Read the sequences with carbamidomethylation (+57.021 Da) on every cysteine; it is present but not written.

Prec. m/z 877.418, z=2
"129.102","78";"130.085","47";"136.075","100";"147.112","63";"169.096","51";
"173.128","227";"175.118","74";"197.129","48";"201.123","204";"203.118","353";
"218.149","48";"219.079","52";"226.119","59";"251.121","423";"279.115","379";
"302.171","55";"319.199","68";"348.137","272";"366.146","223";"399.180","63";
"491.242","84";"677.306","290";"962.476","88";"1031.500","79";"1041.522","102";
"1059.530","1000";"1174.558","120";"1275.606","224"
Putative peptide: FMSLTDPATLGEGDTAK
Estimated probability: 99%
Chemical formula: C75H120N18O28S; Backbone bonds with an ion: 11 of 16; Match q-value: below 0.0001; Protein: Histidine kinase/HSP90-like ATPase domain-containing protein (PANT1444_LOCUS7623, A0A7S0EG96); Protein positions: 111-127; Species: Phaeocystis antarctica
Fragment annotation: 1059.530: y11 | 251.121: a2 | 279.115: b2 | 677.306: y7 | 348.137: b3-H2O | 1275.606: y13 | 366.146: b3 | 201.123: y2-NH3 | 1174.558: y12 | 1041.522: y11-H2O | 962.476: y10 | 491.242: y5 | 129.102: y1-H2O | 319.199: y3 | 147.112: y1 | 302.171: y3-NH3 | 219.079: int MS | 169.096: int PA | 218.149: y2 | 130.085: y1-NH3

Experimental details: The origin of the sample is Phaeocystis antarctica. The peptides result from digestion with trypsin. Mass spectrometer used: Q Exactive.